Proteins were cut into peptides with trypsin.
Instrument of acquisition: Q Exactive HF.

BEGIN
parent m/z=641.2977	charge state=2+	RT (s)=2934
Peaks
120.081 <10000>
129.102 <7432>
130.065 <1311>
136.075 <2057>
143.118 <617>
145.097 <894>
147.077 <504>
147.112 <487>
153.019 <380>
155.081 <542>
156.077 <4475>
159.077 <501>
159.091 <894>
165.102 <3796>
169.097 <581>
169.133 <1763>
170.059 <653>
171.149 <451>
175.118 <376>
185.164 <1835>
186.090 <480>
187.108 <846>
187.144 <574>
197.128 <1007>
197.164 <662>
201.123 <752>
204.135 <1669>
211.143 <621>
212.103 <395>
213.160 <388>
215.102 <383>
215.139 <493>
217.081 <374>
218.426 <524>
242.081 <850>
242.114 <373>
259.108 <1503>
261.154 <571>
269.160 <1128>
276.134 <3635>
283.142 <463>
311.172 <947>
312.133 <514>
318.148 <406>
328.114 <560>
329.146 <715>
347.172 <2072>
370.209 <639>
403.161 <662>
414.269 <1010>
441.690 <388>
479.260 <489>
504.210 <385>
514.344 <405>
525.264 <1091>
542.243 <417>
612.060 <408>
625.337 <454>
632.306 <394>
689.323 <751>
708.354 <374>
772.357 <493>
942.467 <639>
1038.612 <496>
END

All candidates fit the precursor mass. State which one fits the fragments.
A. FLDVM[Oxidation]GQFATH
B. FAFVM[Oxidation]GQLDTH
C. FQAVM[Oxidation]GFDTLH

C; FQAVM[Oxidation]GFDTLH.

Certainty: secure, 99%
Ion assignments:
156.077 y1
269.160 y2
370.209 y3
632.306 y5
689.323 y6
276.134 b2
347.172 b3
942.467 y9-CH4SO
259.108 b2-NH3
318.148 AVM[Oxidation] internal
120.081 imm. F